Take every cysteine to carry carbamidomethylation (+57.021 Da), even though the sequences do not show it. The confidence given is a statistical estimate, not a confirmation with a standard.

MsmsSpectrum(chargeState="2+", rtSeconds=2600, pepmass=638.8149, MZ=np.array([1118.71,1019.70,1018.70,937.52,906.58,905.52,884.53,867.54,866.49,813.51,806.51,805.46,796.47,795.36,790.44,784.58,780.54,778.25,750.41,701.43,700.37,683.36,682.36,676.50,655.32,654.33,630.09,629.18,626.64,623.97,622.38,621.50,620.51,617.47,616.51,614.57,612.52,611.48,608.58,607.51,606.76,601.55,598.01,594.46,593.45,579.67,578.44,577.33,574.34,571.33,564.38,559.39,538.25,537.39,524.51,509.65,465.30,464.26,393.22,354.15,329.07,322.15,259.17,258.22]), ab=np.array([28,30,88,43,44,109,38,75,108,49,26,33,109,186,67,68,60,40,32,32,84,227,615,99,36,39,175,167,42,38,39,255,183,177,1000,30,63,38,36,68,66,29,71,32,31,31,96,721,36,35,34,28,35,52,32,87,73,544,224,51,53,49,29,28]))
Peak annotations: {"322.15": "y2 +M[Oxidation]R", "393.22": "y3 +A", "464.26": "y4 +A", "577.33": "y5 +L", "676.50": "y6 +V", "790.44": "y7 +N", "905.52": "y8 +S[Formyl]", "1018.70": "y9 +L", "574.34": "y10²⁺ +E", "259.17": "b2 +EE", "700.37": "b6", "813.51": "b7 +L", "884.53": "b8 +A", "559.39": "y5-H2O", "354.15": "b3-H2O", "682.36": "b6-H2O", "795.36": "b7-H2O", "866.49": "b8-H2O", "937.52": "b9-H2O", "630.09": "precursor-H2O²⁺", "465.30": "y4 isotope", "578.44": "y5 isotope", "701.43": "b6 isotope", "906.58": "y8 isotope", "1019.70": "y9 isotope"}
Assignment: EELS[Formyl]NVLAAM[Oxidation]R (strong, 90%)
Modifications: formylation on S4 and oxidation on M10 | Formula: C52H89N15O20S | Error: +1.8 ppm | Bond coverage: 9 of 10 | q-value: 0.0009 | Organism: Homo sapiens | Order not shown by the fragments: M10-R11

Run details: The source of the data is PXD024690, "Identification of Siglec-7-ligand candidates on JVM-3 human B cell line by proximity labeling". The biological material was derived from Homo sapiens. The sample: strain: JVM-3; material: cells; treatment: Siglec-7-Fc bait; extract: streptavidin pull-down of proximity-biotinylated proteins. Peptides were produced with trypsin as the protease. Mass spectrometer LTQ Orbitrap Elite, fragmentation CID. Fragment masses are of low resolution, good to about 0.5 m/z.